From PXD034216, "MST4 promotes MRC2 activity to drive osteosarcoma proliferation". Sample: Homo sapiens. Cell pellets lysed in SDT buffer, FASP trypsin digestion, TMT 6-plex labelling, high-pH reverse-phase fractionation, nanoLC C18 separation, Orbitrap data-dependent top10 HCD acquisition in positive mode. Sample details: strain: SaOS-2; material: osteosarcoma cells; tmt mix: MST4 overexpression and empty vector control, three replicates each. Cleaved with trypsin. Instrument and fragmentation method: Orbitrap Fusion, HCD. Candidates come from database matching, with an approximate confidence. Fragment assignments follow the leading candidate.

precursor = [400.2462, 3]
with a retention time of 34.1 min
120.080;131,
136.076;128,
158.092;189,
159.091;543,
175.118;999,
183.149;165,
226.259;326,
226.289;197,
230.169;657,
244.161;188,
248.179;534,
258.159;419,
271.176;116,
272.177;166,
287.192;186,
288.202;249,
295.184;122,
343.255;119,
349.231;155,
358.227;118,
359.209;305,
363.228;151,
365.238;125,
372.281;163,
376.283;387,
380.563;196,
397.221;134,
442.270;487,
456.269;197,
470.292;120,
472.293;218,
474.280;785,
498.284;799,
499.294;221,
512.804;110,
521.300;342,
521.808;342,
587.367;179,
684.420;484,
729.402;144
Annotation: 175.118 = y1 +R, 288.202 = y2 +L, 474.280 = y3 +W, 587.367 = y4 +I, 684.420 = y5 +P, 359.209 = b1 +[TMT6plex]-E, 258.159 = b2²⁺ +R, 363.228 = b4²⁺ +PI, 456.269 = b5²⁺ +W, 512.804 = b6²⁺ +L, 158.092 = y1-NH3, 271.176 = y2-NH3, 498.284 = b2-NH3, 397.221 = int(PIW), 159.091 = immonium W, 230.169 = intact tag
ID: [TMT6plex]-ERPIWLR
Match probability: 0.99
Monoisotopic mass: 1197.7185 Da
Precursor error: -1.5 ppm
Matched intensity: 54%
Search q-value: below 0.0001
Source protein: General transcription factor IIE subunit 1 (GTF2E1, P29083)
Position in protein: 276-282
Precursor neutral mass: 1197.717 Da